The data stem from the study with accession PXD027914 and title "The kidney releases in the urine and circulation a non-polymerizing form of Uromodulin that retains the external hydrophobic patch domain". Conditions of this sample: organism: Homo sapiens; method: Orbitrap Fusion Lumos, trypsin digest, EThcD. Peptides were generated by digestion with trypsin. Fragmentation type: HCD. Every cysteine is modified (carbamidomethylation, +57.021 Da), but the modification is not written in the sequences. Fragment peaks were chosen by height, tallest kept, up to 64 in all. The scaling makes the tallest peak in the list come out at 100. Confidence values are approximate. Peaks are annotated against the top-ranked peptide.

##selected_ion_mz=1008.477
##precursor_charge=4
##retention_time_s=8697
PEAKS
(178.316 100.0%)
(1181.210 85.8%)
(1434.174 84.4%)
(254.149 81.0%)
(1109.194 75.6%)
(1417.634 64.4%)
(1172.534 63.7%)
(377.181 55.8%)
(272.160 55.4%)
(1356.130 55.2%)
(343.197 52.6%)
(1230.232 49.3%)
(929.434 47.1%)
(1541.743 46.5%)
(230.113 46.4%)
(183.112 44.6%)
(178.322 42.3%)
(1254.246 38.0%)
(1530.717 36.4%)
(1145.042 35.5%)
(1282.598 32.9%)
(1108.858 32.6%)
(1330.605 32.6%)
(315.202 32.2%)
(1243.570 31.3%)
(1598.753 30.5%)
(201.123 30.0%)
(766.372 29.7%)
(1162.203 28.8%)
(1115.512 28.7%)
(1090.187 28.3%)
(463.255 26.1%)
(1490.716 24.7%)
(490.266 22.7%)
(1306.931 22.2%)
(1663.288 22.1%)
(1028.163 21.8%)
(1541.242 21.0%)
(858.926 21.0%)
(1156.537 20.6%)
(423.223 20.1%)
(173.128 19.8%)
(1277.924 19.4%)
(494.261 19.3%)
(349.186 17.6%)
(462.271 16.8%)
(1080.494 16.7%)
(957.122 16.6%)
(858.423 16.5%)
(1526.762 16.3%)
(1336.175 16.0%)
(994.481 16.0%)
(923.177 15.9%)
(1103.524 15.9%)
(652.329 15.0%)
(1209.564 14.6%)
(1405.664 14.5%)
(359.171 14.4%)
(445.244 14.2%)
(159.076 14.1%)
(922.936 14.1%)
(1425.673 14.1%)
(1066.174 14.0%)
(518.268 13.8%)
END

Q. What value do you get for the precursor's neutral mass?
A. That works out to 4029.879 Da: (m/z − 1.00728) × 4.

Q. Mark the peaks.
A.
423.223 y3+ +FEK
494.261 y4+ +A
652.329 y6+ +SA
766.372 y7+ +N
929.434 y8+ +Y
1115.512 y9+ +W
1172.534 y10+ +G
1243.570 y11+ +A
1330.605 y12+ +S
1417.634 y13+ +S
1530.717 y14+ +L
858.423 y16++ +GK
922.936 y17++ +E
1080.494 y20++ +EGE
1282.598 y23++ +FEK
1356.130 y24++ +F
1405.664 y25++ +V
1434.174 y26++ +G
1490.716 y27++ +L
1541.242 y28++ +T
1598.753 y29++ +D
1066.174 y29+++
1108.858 y31+++ +GA
1162.203 y32+++ +C
1181.210 y33+++ +G
1230.232 y34+++ +F
201.123 b2+ +IS
272.160 b3+ +A
343.197 b4+ +A
490.266 b5+ +F
1425.673 y26-NH3++
183.112 b2-H2O+
254.149 b3-H2O+
173.128 a2+
315.202 a4+
462.271 a5+
159.076 int. SA
230.113 int. SAA
377.181 int. SAAF
858.926 y16++ M+1
1109.194 y31+++ M+1
1541.743 y28++ M+1

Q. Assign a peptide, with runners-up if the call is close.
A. ISAAFGCGADTLGVFFEKEGEEGKLSSAGWYNSAAFEK
Assignment confidence: 0.99

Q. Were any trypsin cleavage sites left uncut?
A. Yes: after K18 and K24 (2 in all).